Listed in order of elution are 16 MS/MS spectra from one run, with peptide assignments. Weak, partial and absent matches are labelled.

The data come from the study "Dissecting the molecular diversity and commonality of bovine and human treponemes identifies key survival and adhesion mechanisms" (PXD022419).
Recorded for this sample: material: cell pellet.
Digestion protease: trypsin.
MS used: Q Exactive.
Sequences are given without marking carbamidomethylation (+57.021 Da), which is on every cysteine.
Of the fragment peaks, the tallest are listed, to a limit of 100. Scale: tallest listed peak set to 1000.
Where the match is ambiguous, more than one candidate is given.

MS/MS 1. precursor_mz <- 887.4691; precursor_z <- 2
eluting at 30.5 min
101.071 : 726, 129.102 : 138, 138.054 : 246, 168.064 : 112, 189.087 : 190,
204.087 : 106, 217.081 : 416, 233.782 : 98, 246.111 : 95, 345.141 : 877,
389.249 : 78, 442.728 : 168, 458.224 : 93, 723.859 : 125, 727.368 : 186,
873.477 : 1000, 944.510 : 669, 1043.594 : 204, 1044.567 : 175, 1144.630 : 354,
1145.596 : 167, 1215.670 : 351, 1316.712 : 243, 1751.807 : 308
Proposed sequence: SEQLTATVAPTNATNKK [almost certain]
Calculated mass: 1772.9268 Da
Order not fixed by the main ion series: S1-E2, P10-T14, N15-K17
Peak assignments:
imm Q 101.071
y1-H2O 129.102
a2 189.087
b2 217.081
b3 345.141
y3 389.249
b4 458.224
y8 873.477
y9 944.510
y10 1043.594
y11 1144.630
y12 1215.670
y13 1316.712

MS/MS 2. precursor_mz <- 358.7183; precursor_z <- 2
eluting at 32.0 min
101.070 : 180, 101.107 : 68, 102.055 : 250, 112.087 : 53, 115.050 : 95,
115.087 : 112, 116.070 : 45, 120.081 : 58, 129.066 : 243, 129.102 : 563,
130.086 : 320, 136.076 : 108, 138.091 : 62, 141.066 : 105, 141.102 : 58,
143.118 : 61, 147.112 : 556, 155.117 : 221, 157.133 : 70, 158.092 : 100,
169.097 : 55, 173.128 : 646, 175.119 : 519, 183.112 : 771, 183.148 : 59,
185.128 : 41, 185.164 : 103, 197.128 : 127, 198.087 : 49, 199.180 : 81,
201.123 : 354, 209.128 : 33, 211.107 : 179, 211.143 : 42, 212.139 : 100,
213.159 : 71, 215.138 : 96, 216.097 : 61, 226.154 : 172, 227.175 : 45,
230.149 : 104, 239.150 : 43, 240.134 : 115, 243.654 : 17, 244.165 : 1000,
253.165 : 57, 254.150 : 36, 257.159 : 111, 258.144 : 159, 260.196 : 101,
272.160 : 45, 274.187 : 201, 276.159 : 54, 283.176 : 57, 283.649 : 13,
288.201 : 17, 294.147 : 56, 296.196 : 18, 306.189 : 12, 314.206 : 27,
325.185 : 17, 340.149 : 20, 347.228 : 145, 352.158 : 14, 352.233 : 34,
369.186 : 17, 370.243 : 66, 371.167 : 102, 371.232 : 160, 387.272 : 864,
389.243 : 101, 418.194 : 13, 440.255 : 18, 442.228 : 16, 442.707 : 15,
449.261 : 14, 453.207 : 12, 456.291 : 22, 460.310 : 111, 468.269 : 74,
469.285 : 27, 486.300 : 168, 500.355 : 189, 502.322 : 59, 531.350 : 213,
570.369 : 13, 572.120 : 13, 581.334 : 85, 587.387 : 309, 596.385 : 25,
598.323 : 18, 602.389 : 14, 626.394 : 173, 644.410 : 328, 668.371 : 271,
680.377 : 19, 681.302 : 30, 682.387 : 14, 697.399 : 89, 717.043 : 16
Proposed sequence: GGAALSLK [highly likely]
Calculated mass: 715.4228 Da
Order not fixed by the main ion series: none
Peak assignments:
imm K 101.107
b2 115.050
y1-H2O 129.102
y1-NH3 130.086
y1 147.112
a3 158.092
y2 260.196
y3 347.228
y4 460.310
y5 531.350
y6 602.389
Apparently also in the isolation window: AGSILVR, charge 2, m/z 358.23; its peaks: b2 129.066, y1 175.119, b3 216.097, y2 274.187, y3 387.272, y4 500.355, y5 587.387, y6 644.410

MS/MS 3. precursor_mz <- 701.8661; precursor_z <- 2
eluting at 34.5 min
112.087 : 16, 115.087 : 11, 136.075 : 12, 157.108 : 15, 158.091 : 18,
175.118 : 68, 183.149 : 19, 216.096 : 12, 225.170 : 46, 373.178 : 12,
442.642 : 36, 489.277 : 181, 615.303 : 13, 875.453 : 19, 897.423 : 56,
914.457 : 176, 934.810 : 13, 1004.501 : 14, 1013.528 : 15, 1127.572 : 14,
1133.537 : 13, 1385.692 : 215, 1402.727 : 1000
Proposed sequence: RIEESIADVNTR [almost certain]
Calculated mass: 1401.7212 Da
Order not fixed by the main ion series: R1-I2, I6-D8
Peak assignments:
imm R-NH3 112.087
y1-H2O 157.108
y1-NH3 158.091
y1 175.118
y3-NH3 373.178
y4 489.277
b5 615.303
y8 875.453
b8-NH3 897.423
b8 914.457
y9 1004.501
b9 1013.528
b10 1127.572
y10 1133.537
precursor 1402.727

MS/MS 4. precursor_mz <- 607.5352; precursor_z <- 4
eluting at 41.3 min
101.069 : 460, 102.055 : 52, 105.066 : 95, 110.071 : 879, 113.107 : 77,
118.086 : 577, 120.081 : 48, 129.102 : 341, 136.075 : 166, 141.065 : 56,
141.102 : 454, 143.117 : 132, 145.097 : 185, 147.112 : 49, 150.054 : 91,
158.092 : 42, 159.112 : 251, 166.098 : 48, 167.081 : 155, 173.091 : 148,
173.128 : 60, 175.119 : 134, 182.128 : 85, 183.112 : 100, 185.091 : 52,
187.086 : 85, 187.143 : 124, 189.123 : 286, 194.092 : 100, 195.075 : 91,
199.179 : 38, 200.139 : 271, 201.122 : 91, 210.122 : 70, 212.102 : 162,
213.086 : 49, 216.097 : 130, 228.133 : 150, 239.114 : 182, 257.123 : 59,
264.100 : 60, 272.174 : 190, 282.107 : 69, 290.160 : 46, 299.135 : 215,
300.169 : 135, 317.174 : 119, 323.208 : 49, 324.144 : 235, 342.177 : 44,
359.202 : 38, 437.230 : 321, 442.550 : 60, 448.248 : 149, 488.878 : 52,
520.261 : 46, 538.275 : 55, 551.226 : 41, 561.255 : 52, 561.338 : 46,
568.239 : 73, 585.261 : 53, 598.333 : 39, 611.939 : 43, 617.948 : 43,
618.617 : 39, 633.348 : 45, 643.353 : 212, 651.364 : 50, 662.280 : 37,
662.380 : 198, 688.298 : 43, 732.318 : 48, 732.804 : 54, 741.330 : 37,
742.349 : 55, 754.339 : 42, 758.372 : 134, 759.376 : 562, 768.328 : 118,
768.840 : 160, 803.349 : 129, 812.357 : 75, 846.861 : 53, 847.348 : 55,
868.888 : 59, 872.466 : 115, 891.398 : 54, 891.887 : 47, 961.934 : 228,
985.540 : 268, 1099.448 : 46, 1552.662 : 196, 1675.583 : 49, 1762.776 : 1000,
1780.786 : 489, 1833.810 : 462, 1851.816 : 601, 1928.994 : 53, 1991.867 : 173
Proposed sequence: IWHTLKDDEMEHSGTAASQTAV [highly likely]
Calculated mass: 2426.1172 Da
Order not fixed by the main ion series: I1-W2, K6-T15, S18-T20
Peak assignments:
imm Q 101.069
imm E 102.055
imm H 110.071
y1 118.086
y2 189.123
a2 272.174
b2 300.169
b5-H2O++ 317.174
b3 437.230
b4-H2O 520.261
b4 538.275
b16+++ 617.948
b5-H2O 633.348
b5 651.364
b13-NH3++ 803.349
b17++ 961.934
b15-H2O 1762.776
b15 1780.786
b16-H2O 1833.810
b16 1851.816
b18-H2O 1991.867

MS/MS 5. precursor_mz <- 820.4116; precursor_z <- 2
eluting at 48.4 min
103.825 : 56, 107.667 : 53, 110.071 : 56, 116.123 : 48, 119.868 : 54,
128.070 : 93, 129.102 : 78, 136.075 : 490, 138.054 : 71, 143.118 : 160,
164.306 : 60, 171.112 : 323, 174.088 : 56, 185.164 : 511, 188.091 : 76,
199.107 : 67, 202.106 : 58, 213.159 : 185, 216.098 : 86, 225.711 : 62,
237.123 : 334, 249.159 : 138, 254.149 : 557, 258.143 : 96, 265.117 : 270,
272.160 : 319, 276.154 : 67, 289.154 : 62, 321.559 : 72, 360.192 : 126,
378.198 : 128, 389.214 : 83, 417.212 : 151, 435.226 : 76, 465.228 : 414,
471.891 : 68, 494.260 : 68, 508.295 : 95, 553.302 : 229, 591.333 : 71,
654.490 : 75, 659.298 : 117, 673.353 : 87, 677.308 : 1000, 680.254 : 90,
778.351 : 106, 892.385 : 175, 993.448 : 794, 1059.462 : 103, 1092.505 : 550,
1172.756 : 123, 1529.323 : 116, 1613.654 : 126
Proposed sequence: GLTYLVTNTPDSGSSK [almost certain]
Calculated mass: 1638.8101 Da
Order not fixed by the main ion series: G1-L2, P10-D11, G13-K16
Peak assignments:
y1-H2O 129.102
imm Y 136.075
a2 143.118
b2 171.112
internal LV-CO 185.164
internal TP 199.107
internal LV 213.159
internal TN 216.098
internal TY-CO 237.123
b3-H2O 254.149
internal TY 265.117
b3 272.160
y4-H2O 360.192
y4 378.198
b4-H2O 417.212
b4 435.226
y5 465.228
y7-H2O 659.298
y7 677.308
y8 778.351
y9 892.385
y10 993.448
y11 1092.505

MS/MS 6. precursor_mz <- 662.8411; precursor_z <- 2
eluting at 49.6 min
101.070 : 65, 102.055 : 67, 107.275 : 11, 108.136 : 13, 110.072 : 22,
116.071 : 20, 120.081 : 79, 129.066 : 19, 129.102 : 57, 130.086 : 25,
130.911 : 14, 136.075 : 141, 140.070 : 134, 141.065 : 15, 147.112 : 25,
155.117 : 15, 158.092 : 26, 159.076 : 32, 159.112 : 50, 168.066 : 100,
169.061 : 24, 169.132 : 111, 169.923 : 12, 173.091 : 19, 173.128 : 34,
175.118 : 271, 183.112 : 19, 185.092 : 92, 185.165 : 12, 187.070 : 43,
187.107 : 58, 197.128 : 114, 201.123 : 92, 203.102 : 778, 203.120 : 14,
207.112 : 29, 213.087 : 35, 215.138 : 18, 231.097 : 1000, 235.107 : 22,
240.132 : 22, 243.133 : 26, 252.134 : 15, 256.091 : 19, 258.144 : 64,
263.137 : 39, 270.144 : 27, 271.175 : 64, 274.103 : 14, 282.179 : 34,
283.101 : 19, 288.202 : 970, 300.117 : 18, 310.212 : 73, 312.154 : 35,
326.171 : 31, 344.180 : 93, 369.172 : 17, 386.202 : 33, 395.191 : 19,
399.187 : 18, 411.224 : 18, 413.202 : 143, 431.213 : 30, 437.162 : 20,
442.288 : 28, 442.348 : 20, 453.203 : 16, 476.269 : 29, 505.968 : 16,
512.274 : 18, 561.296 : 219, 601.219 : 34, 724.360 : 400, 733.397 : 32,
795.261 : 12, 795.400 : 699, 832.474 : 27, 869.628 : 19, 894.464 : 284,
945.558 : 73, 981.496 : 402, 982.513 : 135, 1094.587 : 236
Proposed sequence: TELSVAYGTDLR [almost certain]
Calculated mass: 1323.6670 Da
Order not fixed by the main ion series: T1-E2, G8-D10
Peak assignments:
imm E 102.055
imm Y 136.075
internal GT-H2O 141.065
y1-NH3 158.092
internal GT 159.076
internal SV-CO 159.112
internal LS-CO 173.128
y1 175.118
internal LS-H2O 183.112
internal SV 187.107
internal LS 201.123
a2 203.102
internal AY-CO 207.112
b2-H2O 213.087
internal EL-CO 215.138
b2 231.097
internal AY 235.107
internal SVA-H2O 240.132
internal EL 243.133
internal GTD-H2O 256.091
internal SVA 258.144
y2-NH3 271.175
internal GTD 274.103
y2 288.202
b3-H2O 326.171
b3 344.180
y3-NH3 386.202
b4-H2O 413.202
b4 431.213
b5-H2O 512.274
y5 561.296
y6 724.360
y7 795.400
y8 894.464
y9 981.496
y10 1094.587

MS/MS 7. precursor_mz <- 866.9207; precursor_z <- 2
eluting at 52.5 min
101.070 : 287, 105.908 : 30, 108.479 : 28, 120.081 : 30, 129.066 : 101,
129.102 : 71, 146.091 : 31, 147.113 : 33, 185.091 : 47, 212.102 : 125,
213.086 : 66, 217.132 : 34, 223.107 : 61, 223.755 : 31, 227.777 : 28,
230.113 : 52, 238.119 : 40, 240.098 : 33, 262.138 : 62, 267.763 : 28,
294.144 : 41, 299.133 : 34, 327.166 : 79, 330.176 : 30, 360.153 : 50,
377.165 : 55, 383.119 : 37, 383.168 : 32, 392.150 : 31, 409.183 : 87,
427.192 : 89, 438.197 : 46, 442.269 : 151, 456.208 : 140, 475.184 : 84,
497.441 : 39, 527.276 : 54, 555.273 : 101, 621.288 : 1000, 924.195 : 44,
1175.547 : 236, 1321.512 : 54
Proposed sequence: GAQTSIPSAAEVPFDDK [highly likely]
Calculated mass: 1731.8315 Da
Order not fixed by the main ion series: G1-A2, Q3-I6, P7-V12, P13-F14
Peak assignments:
a2 101.070
imm F 120.081
b2 129.066
y1-H2O 129.102
y1 147.113
internal PS 185.091
internal QT-H2O 212.102
internal QT 230.113
b3-NH3 240.098
y2 262.138
internal PSAA 327.166
internal PFD 360.153
y3 377.165
b5-H2O 427.192
internal PSAAE 456.208
internal PFDD 475.184
internal PSAAEV 555.273
y5 621.288
y11 1175.547

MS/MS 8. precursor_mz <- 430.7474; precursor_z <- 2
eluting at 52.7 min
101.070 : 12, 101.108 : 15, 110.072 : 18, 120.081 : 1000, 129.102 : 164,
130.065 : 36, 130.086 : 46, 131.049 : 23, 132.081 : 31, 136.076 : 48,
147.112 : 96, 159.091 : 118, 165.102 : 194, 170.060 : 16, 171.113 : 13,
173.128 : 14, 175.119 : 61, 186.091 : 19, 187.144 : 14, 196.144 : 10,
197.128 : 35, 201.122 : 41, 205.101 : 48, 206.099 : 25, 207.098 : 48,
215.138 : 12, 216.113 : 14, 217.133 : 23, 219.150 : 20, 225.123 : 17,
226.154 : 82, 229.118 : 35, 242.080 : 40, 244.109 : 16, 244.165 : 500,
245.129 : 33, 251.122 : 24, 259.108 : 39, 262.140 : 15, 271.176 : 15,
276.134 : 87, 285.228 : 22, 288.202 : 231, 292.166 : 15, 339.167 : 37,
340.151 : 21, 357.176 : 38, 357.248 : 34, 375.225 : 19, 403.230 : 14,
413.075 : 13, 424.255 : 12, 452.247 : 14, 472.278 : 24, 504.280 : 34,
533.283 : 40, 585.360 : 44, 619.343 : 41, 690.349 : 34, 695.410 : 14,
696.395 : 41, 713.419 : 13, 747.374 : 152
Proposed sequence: FQIDIPK [almost certain]
Calculated mass: 859.4804 Da
Order not fixed by the main ion series: none
Peak assignments:
imm Q 101.070
imm K 101.108
imm F 120.081
y1-H2O 129.102
y1-NH3 130.086
y1 147.112
internal ID-CO 201.122
y2-H2O 226.154
internal ID 229.118
y2 244.165
b2-NH3 259.108
b2 276.134
internal QID 357.176
y3 357.248
y4 472.278
y5 585.360
y6-H2O 695.410
y6-NH3 696.395
y6 713.419

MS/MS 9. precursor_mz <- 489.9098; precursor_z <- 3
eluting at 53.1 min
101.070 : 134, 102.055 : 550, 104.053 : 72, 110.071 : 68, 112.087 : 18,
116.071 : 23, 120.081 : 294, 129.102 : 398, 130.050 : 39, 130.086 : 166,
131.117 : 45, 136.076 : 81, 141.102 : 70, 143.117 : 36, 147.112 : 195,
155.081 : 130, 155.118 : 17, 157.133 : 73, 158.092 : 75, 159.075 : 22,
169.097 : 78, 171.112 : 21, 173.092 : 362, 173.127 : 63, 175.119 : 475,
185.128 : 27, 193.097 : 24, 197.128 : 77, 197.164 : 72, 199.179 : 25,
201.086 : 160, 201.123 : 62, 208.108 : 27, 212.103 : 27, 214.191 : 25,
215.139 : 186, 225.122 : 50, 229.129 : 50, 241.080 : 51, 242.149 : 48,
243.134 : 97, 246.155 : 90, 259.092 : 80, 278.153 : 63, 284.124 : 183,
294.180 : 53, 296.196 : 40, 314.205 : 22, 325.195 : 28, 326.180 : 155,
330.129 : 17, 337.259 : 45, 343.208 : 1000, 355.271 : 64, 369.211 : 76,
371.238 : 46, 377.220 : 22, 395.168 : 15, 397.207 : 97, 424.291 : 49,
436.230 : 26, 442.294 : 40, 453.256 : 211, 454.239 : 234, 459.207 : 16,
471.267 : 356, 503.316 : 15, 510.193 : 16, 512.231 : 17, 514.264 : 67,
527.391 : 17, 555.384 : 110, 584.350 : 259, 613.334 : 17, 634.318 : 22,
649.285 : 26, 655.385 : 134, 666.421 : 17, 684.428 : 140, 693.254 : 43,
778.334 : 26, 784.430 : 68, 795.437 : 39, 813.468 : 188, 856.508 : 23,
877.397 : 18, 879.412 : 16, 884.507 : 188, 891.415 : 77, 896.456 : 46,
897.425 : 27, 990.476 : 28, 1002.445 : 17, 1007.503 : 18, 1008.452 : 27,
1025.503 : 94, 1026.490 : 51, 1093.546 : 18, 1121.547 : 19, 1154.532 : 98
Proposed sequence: AELEETFRDVMK [almost certain]
Calculated mass: 1466.7075 Da
Order not fixed by the main ion series: A1-E2, T6-D9
Peak assignments:
imm E 102.055
imm M 104.053
imm R-NH3 112.087
imm F 120.081
y1-H2O 129.102
y1-NH3 130.086
y1 147.112
a2 173.092
b2 201.086
y2 278.153
y3 377.220
y10++ 634.318
y7 896.456
y8-H2O 1007.503
y8 1025.503
y9 1154.532
Apparently also in the isolation window: KLLSLEEALQPAR, charge 3, m/z 489.96; its peaks: y1 175.119, y2 246.155, y3 343.208, b3 355.271, y4 471.267, b5 555.384, y5 584.350, y6 655.385, b6 684.428, y7 784.430, b7 813.468, b8 884.507

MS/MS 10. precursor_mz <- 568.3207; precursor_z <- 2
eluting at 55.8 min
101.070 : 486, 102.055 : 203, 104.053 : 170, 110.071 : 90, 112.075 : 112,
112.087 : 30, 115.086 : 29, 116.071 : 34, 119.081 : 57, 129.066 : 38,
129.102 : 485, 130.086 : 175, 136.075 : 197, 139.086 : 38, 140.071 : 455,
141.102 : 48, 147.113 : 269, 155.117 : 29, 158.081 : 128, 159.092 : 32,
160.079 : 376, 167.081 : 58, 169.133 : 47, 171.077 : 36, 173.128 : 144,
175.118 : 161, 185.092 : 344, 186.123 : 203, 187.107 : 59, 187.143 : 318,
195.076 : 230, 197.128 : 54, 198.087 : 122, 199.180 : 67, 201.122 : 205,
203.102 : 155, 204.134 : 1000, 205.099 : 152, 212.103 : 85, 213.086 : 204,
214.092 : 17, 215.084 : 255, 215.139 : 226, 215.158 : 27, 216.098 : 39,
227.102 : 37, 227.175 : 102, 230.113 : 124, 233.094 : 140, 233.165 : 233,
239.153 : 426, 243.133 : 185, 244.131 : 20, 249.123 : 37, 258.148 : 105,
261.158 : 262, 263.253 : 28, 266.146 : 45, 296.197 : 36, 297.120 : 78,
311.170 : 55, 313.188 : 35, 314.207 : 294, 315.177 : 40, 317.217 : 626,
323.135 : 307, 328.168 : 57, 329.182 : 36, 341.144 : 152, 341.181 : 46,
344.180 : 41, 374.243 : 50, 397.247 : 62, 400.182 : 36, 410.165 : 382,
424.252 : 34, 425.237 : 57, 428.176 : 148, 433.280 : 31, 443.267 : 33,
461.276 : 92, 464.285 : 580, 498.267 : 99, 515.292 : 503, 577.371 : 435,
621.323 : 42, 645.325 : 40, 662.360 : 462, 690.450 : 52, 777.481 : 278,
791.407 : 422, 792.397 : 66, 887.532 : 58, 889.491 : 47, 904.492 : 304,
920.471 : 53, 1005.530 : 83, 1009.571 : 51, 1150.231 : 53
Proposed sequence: TFIITADVAGK [highly likely]
Calculated mass: 1134.6285 Da
Order not fixed by the main ion series: T1-F2, I3-D7, V8-A9
Peak assignments:
y1-H2O 129.102
y1-NH3 130.086
y1 147.113
y2-H2O 186.123
y2-NH3 187.107
y2 204.134
b2 249.123
y3-NH3 258.148
y4 374.243
Apparently also in the isolation window: MTLEFPSGVR, charge 2, m/z 568.79; its peaks: y1 175.118, b2 233.094, y5 515.292, y6 662.360, y7 791.407, y8 904.492, y9 1005.530

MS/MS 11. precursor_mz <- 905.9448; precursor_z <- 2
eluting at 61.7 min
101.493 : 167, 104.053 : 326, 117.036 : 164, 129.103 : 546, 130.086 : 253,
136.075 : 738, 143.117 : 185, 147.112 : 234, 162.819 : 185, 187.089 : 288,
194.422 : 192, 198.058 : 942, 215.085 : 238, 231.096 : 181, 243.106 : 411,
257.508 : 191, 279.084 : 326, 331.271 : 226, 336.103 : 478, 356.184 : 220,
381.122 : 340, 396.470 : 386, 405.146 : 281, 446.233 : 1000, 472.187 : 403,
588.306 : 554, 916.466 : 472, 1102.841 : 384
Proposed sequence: MM[Oxidation]GAEVLFLTNAAGGANK [about even]; M[Oxidation]MGAEVLFLTNAAGGANK [less likely]
Positional isomers that this scan does not fully resolve.
Peak assignments, taking the likeliest candidate:
imm M 104.053
y1-H2O 129.103
y1-NH3 130.086
y1 147.112
b2-CH4SO 215.085
internal GAN 243.106
b2 279.084
b3 336.103
y5 446.233
b5-CH4SO 472.187
y7 588.306

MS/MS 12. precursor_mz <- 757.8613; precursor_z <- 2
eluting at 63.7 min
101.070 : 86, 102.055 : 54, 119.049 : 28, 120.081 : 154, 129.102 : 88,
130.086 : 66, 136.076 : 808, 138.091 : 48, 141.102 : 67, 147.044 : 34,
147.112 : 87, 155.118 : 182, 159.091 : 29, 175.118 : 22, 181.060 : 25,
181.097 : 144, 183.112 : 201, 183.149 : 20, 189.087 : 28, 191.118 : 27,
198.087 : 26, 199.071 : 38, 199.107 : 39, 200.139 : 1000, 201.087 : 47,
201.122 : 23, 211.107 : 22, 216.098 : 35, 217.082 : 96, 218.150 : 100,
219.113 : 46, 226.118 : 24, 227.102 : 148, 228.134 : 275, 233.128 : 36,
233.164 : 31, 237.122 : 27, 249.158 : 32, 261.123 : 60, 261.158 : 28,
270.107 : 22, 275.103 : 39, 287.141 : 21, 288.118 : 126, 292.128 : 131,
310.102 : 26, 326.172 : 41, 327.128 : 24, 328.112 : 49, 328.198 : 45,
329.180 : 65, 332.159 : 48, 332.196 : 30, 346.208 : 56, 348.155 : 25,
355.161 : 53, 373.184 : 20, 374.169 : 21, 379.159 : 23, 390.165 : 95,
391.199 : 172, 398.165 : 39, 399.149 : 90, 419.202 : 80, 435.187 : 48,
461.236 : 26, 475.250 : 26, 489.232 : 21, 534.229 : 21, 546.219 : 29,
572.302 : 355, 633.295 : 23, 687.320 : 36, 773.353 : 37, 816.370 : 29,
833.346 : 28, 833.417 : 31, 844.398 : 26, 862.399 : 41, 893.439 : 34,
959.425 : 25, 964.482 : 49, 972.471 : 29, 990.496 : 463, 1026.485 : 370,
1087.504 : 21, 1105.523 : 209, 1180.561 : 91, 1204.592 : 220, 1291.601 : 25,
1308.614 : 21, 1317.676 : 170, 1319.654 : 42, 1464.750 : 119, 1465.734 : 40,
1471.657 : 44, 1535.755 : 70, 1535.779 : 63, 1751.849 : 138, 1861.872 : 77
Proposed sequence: YPEVPIEDFYSR [highly likely]
Calculated mass: 1513.7089 Da
Order not fixed by the main ion series: Y1-P2, P5-S11
Peak assignments:
imm E 102.055
imm F 120.081
imm Y 136.076
y1 175.118
a2 233.128
b2 261.123
b3 390.165
a4 461.236
b4 489.232
y8 1026.485

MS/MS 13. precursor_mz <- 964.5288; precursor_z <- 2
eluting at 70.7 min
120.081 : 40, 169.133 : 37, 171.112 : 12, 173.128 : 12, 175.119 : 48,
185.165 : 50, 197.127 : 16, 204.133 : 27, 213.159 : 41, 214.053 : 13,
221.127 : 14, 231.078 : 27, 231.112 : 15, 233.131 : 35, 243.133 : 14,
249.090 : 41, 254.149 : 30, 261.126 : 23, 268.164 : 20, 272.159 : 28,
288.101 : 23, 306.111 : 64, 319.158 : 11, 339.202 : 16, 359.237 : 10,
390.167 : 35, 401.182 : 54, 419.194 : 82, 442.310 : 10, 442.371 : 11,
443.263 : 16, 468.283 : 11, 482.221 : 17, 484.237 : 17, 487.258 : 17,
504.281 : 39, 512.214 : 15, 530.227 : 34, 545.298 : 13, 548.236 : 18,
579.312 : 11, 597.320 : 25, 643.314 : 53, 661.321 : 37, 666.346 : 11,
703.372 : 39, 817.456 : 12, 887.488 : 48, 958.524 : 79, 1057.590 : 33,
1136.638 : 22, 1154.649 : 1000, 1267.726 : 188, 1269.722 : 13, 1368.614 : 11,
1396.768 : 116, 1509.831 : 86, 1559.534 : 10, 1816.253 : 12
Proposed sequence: IGTM[Oxidation]IELPVAALSAGEIAR [almost certain]
Calculated mass: 1927.0448 Da
Order not fixed by the main ion series: I1-G2, A11-L12, S13-A14, G15-E16, I17-A18
Peak assignments:
internal PV-CO 169.133
b2 171.112
y1 175.119
internal PV 197.127
internal TM[Oxidation]-H2O 231.078
internal M[Oxidation]I-CO 233.131
internal IE 243.133
internal TM[Oxidation] 249.090
b3-H2O 254.149
internal M[Oxidation]I 261.126
internal PVA 268.164
b3 272.159
internal GTM[Oxidation]-H2O 288.101
internal GTM[Oxidation] 306.111
internal PVAA 339.202
y3 359.237
internal M[Oxidation]IE 390.167
b4-H2O 401.182
b4 419.194
y5 545.298
b6-CH4SO 597.320
b6-H2O 643.314
b6 661.321
y7 703.372
y9 887.488
y10 958.524
y11 1057.590
y12-H2O 1136.638
y12 1154.649
y13 1267.726
y14 1396.768

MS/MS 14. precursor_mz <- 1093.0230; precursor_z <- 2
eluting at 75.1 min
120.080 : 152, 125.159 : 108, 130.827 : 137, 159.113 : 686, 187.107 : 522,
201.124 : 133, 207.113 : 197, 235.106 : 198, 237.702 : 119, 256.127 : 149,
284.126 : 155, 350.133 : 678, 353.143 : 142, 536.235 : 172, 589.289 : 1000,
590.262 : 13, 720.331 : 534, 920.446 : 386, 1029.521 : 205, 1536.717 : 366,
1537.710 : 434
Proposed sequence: SVSFDIPEGSFVSLMGPSGSGK [highly likely]
Calculated mass: 2184.0409 Da
Order not fixed by the main ion series: S1-V2, S3-D5, P7-V12, S13-L14, G16-K22
Peak assignments:
imm F 120.080
a2 159.113
b2 187.107
internal SL 201.124
internal SF-CO 207.113
internal SF 235.106
b3-H2O 256.127
internal SFD 350.133
b5 536.235
y7 589.289
y8 720.331
y10 920.446
y16 1536.717
y16 iso1 1537.710

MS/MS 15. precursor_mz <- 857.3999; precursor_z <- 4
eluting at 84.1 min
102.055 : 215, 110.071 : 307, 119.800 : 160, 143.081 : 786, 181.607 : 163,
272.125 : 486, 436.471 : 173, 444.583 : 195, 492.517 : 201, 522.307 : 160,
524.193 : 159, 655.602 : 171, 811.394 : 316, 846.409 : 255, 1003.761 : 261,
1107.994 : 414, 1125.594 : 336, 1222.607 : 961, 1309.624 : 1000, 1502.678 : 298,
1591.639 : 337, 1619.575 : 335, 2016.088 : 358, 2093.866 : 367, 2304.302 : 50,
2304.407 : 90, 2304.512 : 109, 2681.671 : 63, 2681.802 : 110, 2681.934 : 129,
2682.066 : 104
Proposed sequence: AAEAGADILDTAISSMSMGTSHSPTETMVEIFR [about even]
Peak assignments:
imm E 102.055
imm H 110.071
b2 143.081
b3 272.125
y15++ 846.409
y20++ 1107.994
y10 1222.607
y11 1309.624

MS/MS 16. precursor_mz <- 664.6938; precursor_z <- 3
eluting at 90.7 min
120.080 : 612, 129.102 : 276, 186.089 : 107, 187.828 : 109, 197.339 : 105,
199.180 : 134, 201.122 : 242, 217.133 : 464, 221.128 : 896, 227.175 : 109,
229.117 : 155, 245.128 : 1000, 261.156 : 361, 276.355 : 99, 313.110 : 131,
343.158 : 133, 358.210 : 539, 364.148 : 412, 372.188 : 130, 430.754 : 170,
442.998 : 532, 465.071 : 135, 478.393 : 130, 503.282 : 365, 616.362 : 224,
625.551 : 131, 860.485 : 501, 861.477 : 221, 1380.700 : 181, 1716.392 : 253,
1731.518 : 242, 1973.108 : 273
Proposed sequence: TFDLLNDTVIPFLIENK [highly likely]
Calculated mass: 1991.0615 Da
Order not fixed by the main ion series: T1-D3, L4-I10, P11-F12, I14-E15, N16-K17
Peak assignments:
imm F 120.080
y1-H2O 129.102
a2 221.128
y2 261.156
internal LND 343.158
internal IPF 358.210
b3 364.148
y3-H2O 372.188
y7++ 430.754
y4 503.282
y5 616.362
y7 860.485